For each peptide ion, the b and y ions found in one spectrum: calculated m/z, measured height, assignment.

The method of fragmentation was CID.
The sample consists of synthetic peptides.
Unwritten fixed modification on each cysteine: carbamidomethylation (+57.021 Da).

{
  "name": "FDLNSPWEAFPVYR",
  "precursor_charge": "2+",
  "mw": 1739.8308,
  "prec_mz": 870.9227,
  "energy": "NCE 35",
  "peak_list": [[263.103,1.6,"b2"],[338.182,5.4,"y2"],[376.187,2.4,"b3"],[437.251,1.4,"y3"],[441.229,0.2,"y7++"],[490.230,5.1,"b4"],[534.269,100.0,"y8++"],[534.303,100.0,"y4"],[577.262,16.7,"b5"],[582.795,4.9,"y9++"],[626.311,3.2,"y10++"],[674.314,3.8,"b6"],[681.372,39.6,"y5"],[683.333,1.7,"y11++"],[739.875,11.8,"y12++"],[752.409,22.9,"y6"],[797.388,0.4,"y13++"],[860.394,2.7,"b7"],[881.452,11.4,"y7"],[989.436,5.4,"b8"],[1060.473,15.5,"b9"],[1067.531,4.6,"y8"],[1164.584,98.3,"y9"],[1207.542,46.3,"b10"],[1251.616,23.8,"y10"],[1304.595,1.5,"b11"],[1365.659,8.1,"y11"],[1403.663,5.8,"b12"],[1478.743,1.0,"y12"],[1566.726,5.3,"b13"],[1593.770,0.2,"y13"]]
}

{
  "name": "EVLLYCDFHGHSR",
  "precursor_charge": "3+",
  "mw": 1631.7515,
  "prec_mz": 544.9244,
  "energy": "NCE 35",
  "peak_list": [[175.119,1.7,"y1"],[229.118,2.9,"b2"],[262.151,0.2,"y2"],[297.149,0.4,"y5++"],[342.202,1.2,"b3"],[370.683,1.3,"y6++"],[399.210,2.1,"y3"],[428.196,3.1,"y7++"],[455.286,2.2,"b4"],[456.231,0.6,"y4"],[508.212,36.7,"y8++"],[589.271,0.2,"b9++"],[589.743,100.0,"y9++"],[593.290,0.1,"y5"],[618.350,0.4,"b5"],[646.285,25.1,"y10++"],[702.828,20.1,"y11++"],[740.359,0.3,"y6"],[752.362,0.2,"y12++"],[778.380,0.1,"b6"],[855.386,0.1,"y7"],[893.407,0.3,"b7"]]
}

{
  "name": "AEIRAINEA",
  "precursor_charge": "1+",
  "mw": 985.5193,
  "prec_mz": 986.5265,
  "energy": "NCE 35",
  "peak_list": [[314.171,0.2,"b3"],[333.140,0.2,"y3"],[446.225,0.1,"y4"],[470.272,3.4,"b4"],[517.262,0.2,"y5"],[541.309,0.7,"b5"],[654.393,1.1,"b6"],[673.363,1.2,"y6"],[768.436,4.4,"b7"],[786.447,100.0,"y7"],[897.479,14.9,"b8"],[915.489,14.9,"y8"]]
}

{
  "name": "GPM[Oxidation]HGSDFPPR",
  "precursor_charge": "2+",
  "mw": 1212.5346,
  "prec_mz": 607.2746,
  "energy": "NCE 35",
  "peak_list": [[175.119,5.5,"y1"],[272.172,66.8,"y2"],[292.118,3.6,"b6++"],[302.117,6.6,"b3"],[316.164,4.9,"y5++"],[369.224,25.6,"y3"],[388.190,4.9,"y7++"],[423.166,6.1,"b8++"],[439.176,15.1,"b4"],[471.692,36.8,"b9++"],[496.197,18.2,"b5"],[516.293,100.0,"y4"],[530.237,21.6,"y9++"],[578.764,42.9,"y10++"],[583.229,16.3,"b6"],[631.320,4.3,"y5"],[698.256,69.2,"b7"],[718.352,14.1,"y6"],[775.373,42.7,"y7"],[845.325,32.8,"b8"],[912.432,29.7,"y8"],[942.377,28.8,"b9"],[1039.430,6.1,"b10"]]
}

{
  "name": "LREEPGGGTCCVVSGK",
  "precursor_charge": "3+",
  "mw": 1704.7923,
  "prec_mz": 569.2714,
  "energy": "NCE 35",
  "peak_list": [[195.621,0.1,"y4++"],[204.134,7.1,"y2"],[245.155,0.3,"y5++"],[264.642,0.4,"b4++"],[270.192,1.7,"b2"],[291.166,47.4,"y3"],[313.169,1.8,"b5++"],[325.171,2.3,"y6++"],[341.680,3.8,"b6++"],[370.190,7.4,"b7++"],[390.235,24.2,"y4"],[398.701,4.6,"b8++"],[399.235,2.6,"b3"],[405.186,15.8,"y7++"],[449.225,49.9,"b9++"],[455.710,12.5,"y8++"],[484.220,12.1,"y9++"],[489.303,10.4,"y5"],[512.731,9.3,"y10++"],[528.278,20.2,"b4"],[529.240,23.1,"b10++"],[541.242,2.7,"y11++"],[589.768,16.5,"y12++"],[609.255,6.7,"b11++"],[625.330,1.1,"b5"],[649.334,32.3,"y6"],[654.290,0.8,"y13++"],[658.790,32.0,"b12++"],[682.352,13.4,"b6"],[708.324,100.0,"b13++"],[718.811,1.0,"y14++"],[739.373,16.0,"b7"],[751.840,39.3,"b14++"],[780.351,8.2,"b15++"],[796.395,11.1,"b8"],[796.861,11.1,"y15++"],[809.364,33.6,"y7"],[897.442,6.6,"b9"],[910.412,3.5,"y8"],[967.434,2.2,"y9"],[1024.455,0.7,"y10"],[1057.473,0.9,"b10"],[1081.476,0.6,"y11"],[1217.504,0.1,"b11"],[1316.572,0.2,"b12"]]
}

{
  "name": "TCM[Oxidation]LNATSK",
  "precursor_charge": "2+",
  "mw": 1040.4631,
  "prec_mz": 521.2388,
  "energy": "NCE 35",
  "peak_list": [[147.113,0.1,"y1"],[234.145,10.7,"y2"],[262.086,32.6,"b2"],[317.182,4.0,"y6++"],[335.193,15.8,"y3"],[390.700,3.0,"y7++"],[406.230,12.8,"y4"],[409.121,9.0,"b3"],[470.715,37.2,"y8++"],[522.205,0.1,"b4"],[633.357,30.2,"y6"],[636.248,4.2,"b5"],[707.285,6.1,"b6"],[780.392,100.0,"y7"],[808.333,3.1,"b7"],[895.365,1.4,"b8"],[940.423,2.5,"y8"]]
}

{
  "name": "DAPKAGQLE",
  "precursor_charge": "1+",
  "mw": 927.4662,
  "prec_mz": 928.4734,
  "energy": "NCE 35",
  "peak_list": [[261.145,0.1,"y2"],[284.124,0.1,"b3"],[389.203,0.2,"y3"],[412.219,2.3,"b4"],[446.225,0.1,"y4"],[483.256,10.2,"b5"],[517.262,3.2,"y5"],[540.278,3.1,"b6"],[645.357,9.7,"y6"],[668.336,9.1,"b7"],[742.409,100.0,"y7"],[781.420,17.1,"b8"],[813.446,88.7,"y8"]]
}